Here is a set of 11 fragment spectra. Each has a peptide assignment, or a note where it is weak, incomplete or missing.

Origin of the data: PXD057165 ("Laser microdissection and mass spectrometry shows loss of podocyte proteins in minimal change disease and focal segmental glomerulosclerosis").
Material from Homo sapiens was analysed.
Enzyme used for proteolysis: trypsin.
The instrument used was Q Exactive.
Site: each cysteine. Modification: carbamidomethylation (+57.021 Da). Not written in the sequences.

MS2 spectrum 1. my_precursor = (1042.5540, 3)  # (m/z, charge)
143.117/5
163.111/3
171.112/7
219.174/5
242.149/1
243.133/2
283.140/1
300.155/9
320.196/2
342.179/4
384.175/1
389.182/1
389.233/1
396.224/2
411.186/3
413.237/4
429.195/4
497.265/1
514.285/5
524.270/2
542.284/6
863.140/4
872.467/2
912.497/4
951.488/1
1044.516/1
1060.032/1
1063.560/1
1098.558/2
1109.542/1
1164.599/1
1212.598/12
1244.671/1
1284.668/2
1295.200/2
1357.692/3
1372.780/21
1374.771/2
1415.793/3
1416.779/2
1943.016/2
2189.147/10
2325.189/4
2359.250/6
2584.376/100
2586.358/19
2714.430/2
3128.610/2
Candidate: unidentified

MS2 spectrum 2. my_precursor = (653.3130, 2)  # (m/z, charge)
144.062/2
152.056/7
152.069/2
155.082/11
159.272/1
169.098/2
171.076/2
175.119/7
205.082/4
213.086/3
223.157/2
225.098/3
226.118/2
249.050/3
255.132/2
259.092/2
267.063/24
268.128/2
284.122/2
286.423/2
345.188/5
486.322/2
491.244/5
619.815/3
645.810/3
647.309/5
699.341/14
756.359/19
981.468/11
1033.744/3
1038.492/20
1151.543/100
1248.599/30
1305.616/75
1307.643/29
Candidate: GPP(ox)GPQGPP(ox)GSP(ox)GR [0.70] or something else [0.30]
Labelled peaks: 175.119 is y1+, 345.188 is y3+, 699.341 is y7+, 756.359 is y8+, 981.468 is y10+, 491.244 is y10++, 1038.492 is y11+, 1151.543 is y12+, 1248.599 is y13+, 155.082 is b2+, 268.128 is b3+, 1305.616 is parent+, 171.076 is P(ox)G internal, 226.118 is PQ internal

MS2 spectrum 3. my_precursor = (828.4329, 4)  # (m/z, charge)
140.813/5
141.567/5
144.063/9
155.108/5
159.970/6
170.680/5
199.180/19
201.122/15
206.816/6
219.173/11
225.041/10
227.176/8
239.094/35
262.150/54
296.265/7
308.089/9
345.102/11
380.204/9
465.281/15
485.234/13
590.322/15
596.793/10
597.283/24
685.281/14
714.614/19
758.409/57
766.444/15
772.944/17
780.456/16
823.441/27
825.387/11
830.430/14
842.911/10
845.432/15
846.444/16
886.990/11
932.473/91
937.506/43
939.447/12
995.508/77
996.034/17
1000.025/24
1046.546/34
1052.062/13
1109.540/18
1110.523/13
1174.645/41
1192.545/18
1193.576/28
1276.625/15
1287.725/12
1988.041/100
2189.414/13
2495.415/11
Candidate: IITHPNFNGNTLDNDIMLIKLSSPATLN(deam)SR [0.25] or IITHPNFN(deam)GNTLDNDIMLIKLSSPATLNSR [0.10] or something else [0.65]
Labelled peaks (best match): 262.150 is y2+, 380.204 is y7++, 846.444 is y8+, 1046.546 is y10+, 1174.645 is y11+, 1287.725 is y12+, 227.176 is b2+, 465.281 is b4+, 823.441 is b7+, 596.793 is b11-NH3++, 825.387 is b15-NH3++, 199.180 is a2+, 345.102 is DND internal

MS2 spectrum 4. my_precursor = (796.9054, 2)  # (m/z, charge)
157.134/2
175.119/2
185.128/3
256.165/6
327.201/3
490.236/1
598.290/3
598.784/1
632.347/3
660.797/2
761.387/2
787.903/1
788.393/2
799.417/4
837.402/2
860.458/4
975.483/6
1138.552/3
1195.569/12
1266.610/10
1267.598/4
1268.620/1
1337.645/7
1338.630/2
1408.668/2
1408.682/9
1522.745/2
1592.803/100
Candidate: ALAAAGYDVEK(me)NNSR [0.90]
Matched intensity: 90% | Stretches of unproven order: A1-L2, N12-S14
Labelled peaks: 175.119 is y1+, 490.236 is y4+, 632.347 is y5+, 761.387 is y6+, 860.458 is y7+, 975.483 is y8+, 1138.552 is y9+, 1195.569 is y10+, 598.290 is y10++, 1266.610 is y11+, 1337.645 is y12+, 1408.682 is y13+, 185.128 is b2+, 256.165 is b3+, 327.201 is b4+, 157.134 is a2+, 787.903 is parent-H2O++, 788.393 is parent-NH3++, 1592.803 is parent+

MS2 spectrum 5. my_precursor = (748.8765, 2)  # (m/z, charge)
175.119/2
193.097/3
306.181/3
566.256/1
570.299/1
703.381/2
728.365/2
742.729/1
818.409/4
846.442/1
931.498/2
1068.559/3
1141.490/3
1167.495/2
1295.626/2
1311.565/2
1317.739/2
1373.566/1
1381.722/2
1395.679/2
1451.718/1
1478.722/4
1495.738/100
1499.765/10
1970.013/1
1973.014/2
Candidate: DLEAHIDSANK(me)NR [0.35] or something else [0.65]
Labelled peaks: 175.119 is y1+, 703.381 is y6+, 818.409 is y7+, 931.498 is y8+, 1068.559 is y9+, 570.299 is y10++, 1381.722 is y12+, 566.256 is b5+

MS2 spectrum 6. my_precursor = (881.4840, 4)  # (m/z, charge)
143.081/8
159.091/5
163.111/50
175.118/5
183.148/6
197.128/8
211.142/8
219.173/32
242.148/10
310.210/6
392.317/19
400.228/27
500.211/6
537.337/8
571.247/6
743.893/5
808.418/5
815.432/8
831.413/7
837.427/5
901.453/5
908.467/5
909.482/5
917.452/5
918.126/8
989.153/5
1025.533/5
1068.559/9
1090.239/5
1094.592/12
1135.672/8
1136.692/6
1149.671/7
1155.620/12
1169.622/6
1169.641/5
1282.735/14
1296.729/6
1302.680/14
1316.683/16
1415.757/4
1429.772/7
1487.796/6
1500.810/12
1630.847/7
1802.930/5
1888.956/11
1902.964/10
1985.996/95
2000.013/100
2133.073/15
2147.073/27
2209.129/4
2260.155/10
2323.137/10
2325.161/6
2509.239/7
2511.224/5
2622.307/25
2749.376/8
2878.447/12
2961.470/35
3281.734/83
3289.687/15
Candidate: AAVPIVNLKDELLFPSWE(me)ALFSGSEGPLKPGAR [0.30] or AAVPIVNLKDELLFPSWEALFSGSEGPLK(me)PGAR [0.20] or AAVPIVNLK(me)DELLFPSWEALFSGSEGPLKPGAR [0.15] or AAVPIVNLKDELLFPSWEALFSGSE(me)GPLKPGAR [0.05] or something else [0.30]
Labelled peaks (best match): 175.118 is y1+, 400.228 is y4+, 1068.559 is y11+, 1155.620 is y12+, 1302.680 is y13+, 1415.757 is y14+, 743.893 is y15++, 815.432 is y16++, 908.467 is y17++, 1902.964 is y18+, 2000.013 is y19+, 2147.073 is y20+, 2260.155 is y21+, 1429.772 is y26++, 3281.734 is y30+, 1094.592 is y30+++, 143.081 is b2+, 242.148 is b3+, 1630.847 is b31-NH3++, 183.148 is PI-CO internal, 197.128 is VP internal, 211.142 is PI internal, 310.210 is VPI internal, 537.337 is PIVNL internal, 159.091 is immonium W

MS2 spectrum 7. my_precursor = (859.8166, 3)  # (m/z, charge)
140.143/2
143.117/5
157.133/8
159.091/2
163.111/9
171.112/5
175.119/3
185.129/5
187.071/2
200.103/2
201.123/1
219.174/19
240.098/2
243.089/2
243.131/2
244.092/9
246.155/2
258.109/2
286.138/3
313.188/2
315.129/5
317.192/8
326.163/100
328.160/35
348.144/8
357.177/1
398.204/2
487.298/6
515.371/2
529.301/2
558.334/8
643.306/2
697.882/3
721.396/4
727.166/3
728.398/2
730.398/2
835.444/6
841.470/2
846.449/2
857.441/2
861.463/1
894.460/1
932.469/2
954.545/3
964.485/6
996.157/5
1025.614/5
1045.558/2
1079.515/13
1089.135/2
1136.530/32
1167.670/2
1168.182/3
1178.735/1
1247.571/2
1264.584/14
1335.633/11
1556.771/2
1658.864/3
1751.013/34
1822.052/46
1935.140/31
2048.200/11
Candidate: DQASQLLAGTEATLGHAK(me2)TLLAAIR [0.35] or something else [0.65]
Labelled peaks: 175.119 is y1+, 1178.735 is y11+, 1751.013 is y17+, 1822.052 is y18+, 1935.140 is y19+, 1167.670 is y23++, 244.092 is b2+, 315.129 is b3+, 643.306 is b6+, 1168.182 is y23++ 13C

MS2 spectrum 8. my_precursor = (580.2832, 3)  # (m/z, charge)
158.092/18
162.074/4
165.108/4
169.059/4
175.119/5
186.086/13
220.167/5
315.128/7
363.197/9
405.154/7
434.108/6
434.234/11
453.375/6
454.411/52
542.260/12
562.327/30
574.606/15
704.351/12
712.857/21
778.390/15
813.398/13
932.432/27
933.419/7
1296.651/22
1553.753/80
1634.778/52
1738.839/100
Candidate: NAEQYK(me)DQADKASTR [0.50] or NAEQYKD(me)QADKASTR [0.15] or NAEQYKDQAD(me)KASTR [0.15] or something else [0.20]
Source protein: Myosin-9 (MYH9, P35579)
Labelled peaks (best match): 175.119 is y1+, 363.197 is y3+, 434.234 is y4+, 562.327 is y5+, 1296.651 is y11+, 712.857 is y12++, 1553.753 is y13+, 186.086 is b2+, 315.128 is b3+, 704.351 is y12-NH3++, 169.059 is b2-NH3+, 158.092 is a2+, 574.606 is parent-NH3+++, 1738.839 is parent+

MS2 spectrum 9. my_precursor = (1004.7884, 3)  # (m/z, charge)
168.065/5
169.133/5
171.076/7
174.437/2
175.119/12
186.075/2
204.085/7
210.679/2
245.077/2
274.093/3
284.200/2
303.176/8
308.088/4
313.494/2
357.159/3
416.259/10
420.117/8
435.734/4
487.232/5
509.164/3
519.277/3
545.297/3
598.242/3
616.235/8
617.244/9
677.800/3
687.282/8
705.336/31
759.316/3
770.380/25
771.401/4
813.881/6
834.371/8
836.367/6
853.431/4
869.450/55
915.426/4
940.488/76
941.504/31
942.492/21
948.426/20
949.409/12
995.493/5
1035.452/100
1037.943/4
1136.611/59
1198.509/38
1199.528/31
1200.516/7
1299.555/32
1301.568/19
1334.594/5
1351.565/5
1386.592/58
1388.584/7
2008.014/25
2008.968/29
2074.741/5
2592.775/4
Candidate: K(me)SPCPSVVAPVCGSDASTYSNECELQR [0.85] or something else [0.15]
Matched intensity: 65% | Source protein: Agrin (AGRN, O00468) | Stretches of unproven order: K1-C4, P5-V7, C12-A16
Labelled peaks: 175.119 is y1+, 303.176 is y2+, 416.259 is y3+, 545.297 is y4+, 705.336 is y5+, 834.371 is y6+, 948.426 is y7+, 1035.452 is y8+, 1198.509 is y9+, 1299.555 is y10+, 1386.592 is y11+, 487.232 is b4+, 770.380 is b7+, 869.450 is b8+, 940.488 is b9+, 519.277 is b10++, 1136.611 is b11+, 813.881 is b16++, 357.159 is PVC internal, 420.117 is CGSD internal, 616.235 is PVCGSD internal

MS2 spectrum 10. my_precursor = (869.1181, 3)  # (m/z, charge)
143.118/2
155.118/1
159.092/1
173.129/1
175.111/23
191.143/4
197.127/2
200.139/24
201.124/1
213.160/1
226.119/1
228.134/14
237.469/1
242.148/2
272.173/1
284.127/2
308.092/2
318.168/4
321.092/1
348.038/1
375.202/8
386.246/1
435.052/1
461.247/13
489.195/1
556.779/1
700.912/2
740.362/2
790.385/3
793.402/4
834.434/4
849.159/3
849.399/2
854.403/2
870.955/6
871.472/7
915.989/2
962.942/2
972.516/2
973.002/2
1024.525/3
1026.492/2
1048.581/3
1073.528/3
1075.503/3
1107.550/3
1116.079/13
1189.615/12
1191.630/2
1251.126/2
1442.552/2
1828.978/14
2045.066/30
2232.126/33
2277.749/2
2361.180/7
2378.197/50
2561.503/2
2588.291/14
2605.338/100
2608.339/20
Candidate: no peptide assigned

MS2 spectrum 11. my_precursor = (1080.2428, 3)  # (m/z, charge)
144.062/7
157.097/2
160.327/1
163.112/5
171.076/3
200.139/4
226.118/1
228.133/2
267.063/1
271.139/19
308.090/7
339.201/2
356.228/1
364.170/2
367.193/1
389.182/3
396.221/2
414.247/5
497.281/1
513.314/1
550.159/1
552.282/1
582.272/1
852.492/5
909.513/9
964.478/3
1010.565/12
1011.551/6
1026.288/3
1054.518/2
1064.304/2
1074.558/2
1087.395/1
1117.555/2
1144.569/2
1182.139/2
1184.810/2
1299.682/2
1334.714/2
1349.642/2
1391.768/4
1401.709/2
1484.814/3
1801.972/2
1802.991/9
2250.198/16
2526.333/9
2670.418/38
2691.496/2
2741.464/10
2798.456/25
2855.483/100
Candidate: GVNIGGAGSYIYE(me)K(me)PLAEGPQVTGPIEVPAAR [0.75] or GVNIGGAGSYIYEK(me)PLAE(me)GPQVTGPIEVPAAR [0.05] or something else [0.20]
Source protein: Cysteine-rich protein 2 (CRIP2, P52943)
Labelled peaks (best match): 414.247 is y4+, 513.314 is y5+, 852.492 is y8+, 909.513 is y9+, 1010.565 is y10+, 1391.768 is y14+, 1801.972 is y18+, 2250.198 is y21+, 1182.139 is y22++, 2526.333 is y23+, 2670.418 is y25+, 2741.464 is y26+, 2798.456 is y27+, 2855.483 is y28+, 1484.814 is y29++, 157.097 is b2+, 271.139 is b3+, 497.281 is y10-NH3++, 367.193 is b4-NH3+, 552.282 is b7-NH3+, 1074.558 is parent-NH3+++, 200.139 is NI-CO internal, 226.118 is PQ internal, 228.133 is NI internal, 339.201 is VPAA internal